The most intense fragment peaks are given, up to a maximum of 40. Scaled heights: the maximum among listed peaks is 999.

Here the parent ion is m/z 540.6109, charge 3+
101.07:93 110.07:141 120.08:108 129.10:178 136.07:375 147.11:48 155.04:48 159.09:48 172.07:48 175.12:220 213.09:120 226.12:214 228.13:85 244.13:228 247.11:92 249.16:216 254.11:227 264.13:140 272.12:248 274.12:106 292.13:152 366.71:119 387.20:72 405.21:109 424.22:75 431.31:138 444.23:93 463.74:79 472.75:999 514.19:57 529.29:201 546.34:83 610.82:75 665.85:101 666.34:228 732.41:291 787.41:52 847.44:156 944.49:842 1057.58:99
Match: [Formyl]-GSVQYLPDWDKKR, 70% / GS[Formyl]VQYLPDWDKKR, 15%
The peaks do not settle the modification site.
Neutral mass: 1618.811 Da
What each peak is under the best match: 175.12 [y(1)+], 431.31 [y(3)+], 546.34 [y(4)+], 732.41 [y(5)+], 366.71 [y(5)++], 847.44 [y(6)+], 424.22 [y(6)++], 944.49 [y(7)+], 472.75 [y(7)++], 1057.58 [y(8)+], 529.29 [y(8)++], 610.82 [y(9)++], 272.12 [b(3)+], 463.74 [y(7)-H2O++], 665.85 [y(10)-H2O++], 666.34 [y(10)-NH3++], 155.04 [b(2)-H2O+], 254.11 [b(3)-H2O+], 244.13 [a(3)+], 213.09 [internal-PD], 228.13 [internal-VQ], 264.13 [internal-QY-CO], 292.13 [internal-QY], 405.21 [internal-QYL], 514.19 [internal-PDWD], 101.07 [Q immonium], 136.07 [Y immonium], 159.09 [W immonium]

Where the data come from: The proteins were cleaved with trypsin. The peptides were measured on Q Exactive HF-X.